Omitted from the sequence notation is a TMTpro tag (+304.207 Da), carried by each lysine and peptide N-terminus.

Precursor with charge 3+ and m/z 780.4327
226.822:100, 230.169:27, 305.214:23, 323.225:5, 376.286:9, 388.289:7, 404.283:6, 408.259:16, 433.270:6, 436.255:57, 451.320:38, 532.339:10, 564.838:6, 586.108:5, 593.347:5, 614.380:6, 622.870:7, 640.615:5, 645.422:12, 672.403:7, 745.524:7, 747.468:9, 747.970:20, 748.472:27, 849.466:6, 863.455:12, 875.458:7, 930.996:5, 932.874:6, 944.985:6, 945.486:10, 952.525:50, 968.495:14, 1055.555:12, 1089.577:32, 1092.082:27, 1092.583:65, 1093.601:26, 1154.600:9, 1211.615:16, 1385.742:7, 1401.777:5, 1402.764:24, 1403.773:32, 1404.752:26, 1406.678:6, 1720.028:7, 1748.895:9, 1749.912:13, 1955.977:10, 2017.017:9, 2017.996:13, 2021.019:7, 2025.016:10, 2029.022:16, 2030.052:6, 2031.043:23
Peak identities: 451.32: y1 +K, 614.38: y2 +Y, 968.50: y6, 1154.60: y8 +SV, 1211.62: y9 +G, 952.53: y12²⁺ +PYK, 436.26: b1 +M, 564.84: b4²⁺ +PYK, 593.35: b5²⁺ +G, 863.46: b11²⁺, 944.99: b12²⁺ +Y, 408.26: a1, 305.21: cleaved tag, 945.49: b12²⁺ isotope
Leading candidate: MPYKGSVEN[Ammonia-loss]GAYK, low, 60%
Precursor neutral mass: 2338.276 Da

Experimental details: Peptides were generated by digestion with trypsin. Source instrument: Orbitrap Fusion Lumos.